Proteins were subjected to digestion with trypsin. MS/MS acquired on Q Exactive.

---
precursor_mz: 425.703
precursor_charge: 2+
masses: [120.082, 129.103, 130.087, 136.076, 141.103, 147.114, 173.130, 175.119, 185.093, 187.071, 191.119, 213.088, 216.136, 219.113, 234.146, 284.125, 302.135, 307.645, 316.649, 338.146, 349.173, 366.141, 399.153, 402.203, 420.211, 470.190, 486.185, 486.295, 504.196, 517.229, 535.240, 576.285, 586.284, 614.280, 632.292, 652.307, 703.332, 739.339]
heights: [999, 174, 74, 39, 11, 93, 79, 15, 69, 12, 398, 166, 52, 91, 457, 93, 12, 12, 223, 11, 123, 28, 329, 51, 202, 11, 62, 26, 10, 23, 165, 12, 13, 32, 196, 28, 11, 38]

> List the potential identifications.
FAPDAN(+0.98)SK (prob. 99%)

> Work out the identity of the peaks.
mz,ion
120.082,immonium F
234.146,y2
191.119,a2
399.153,internal-PDAN(+0.98)
316.649,y6^2+
420.211,y4
632.292,y6
129.103,y1-H2O
213.088,internal-PD
535.240,y5
349.173,y3
147.114,y1
284.125,internal-APD
219.113,b2
130.087,y1-NH3
185.093,internal-PD-CO
486.185,internal-PDAN(+0.98)S
216.136,y2-H2O
402.203,y4-H2O
614.280,y6-H2O
517.229,y5-H2O
187.071,internal-DA
307.645,y6-H2O^2+
703.332,y7